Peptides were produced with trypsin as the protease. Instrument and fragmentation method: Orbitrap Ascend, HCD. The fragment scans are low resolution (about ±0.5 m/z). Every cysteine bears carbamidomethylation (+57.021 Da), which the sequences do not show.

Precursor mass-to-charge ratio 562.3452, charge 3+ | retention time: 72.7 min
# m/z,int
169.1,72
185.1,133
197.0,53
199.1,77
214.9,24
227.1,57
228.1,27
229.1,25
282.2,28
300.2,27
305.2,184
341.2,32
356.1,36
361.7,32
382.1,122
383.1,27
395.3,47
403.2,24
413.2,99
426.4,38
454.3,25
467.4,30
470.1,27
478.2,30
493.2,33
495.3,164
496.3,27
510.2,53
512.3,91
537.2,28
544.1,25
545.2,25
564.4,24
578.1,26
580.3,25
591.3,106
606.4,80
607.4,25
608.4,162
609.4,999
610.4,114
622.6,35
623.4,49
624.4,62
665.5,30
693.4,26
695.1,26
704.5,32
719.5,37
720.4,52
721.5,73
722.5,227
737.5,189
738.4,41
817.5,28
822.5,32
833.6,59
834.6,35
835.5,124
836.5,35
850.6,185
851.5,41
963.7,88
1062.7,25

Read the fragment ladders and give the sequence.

The precursor at m/z 562.3452, charge 3+, has a neutral mass of 1684.014 Da.

y ladder (C-terminus first), start = water + proton (19.018):
y ion 185.1: +166.1 = a gap, not read here
y ion 300.2: +115.1 = D
y ion 413.2: +113.0 = L/I
y ion 512.3: +99.1 = V
y ion 609.4: +97.1 = P
y ion 722.5: +113.1 = L/I
y ion 835.5: +113.0 = L/I
y ion 1062.7: +227.2 = possibly A + R, or K/Q + V, or L/I + N (order not shown)
What remains between the final y ion and the whole peptide (MH+)? 622.3 = a gap, not read here

b ladder, starting at 1.007 for a proton, read from the N-terminus:
b ion 510.2: +509.2 = a gap, not read here
b ion 623.4: +113.2 = L/I
b ion 737.5: +114.1 = N
b ion 850.6: +113.1 = L/I
b ion 963.7: +113.1 = L/I

The steps fix {509.2}LNLLLPVLD{166.1}, where a mass stands for residues that they leave open. I and L are not distinguished.

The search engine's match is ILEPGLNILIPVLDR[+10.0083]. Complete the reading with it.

Gap 509.2 -> ILEPG (509.285)
Gap 166.1 -> R[+10.0083] (166.109)
Its calculated mass is 1684.016 Da, and the precursor gives 1684.014.

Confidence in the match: 99%
Fragment assignments: y5 = 609.4, y6 = 722.5, b7 = 737.5, b8 = 850.6, y5++ = 305.2, y4-NH3 = 495.3, y1 = 185.1, y7 = 835.5, y5 iso1 = 610.4, y5-H2O = 591.3, y3 = 413.2, y4 = 512.3, b9 = 963.7, b5 = 510.2, b6 = 623.4, y3-H2O = 395.3, b8 iso1 = 851.5, b7 iso1 = 738.4, y7 iso1 = 836.5, y6-H2O = 704.5, y12++ = 665.5, y2-H2O = 282.2, y4-NH3 iso1 = 496.3, y2 = 300.2, b13++ = 693.4, y9 = 1062.7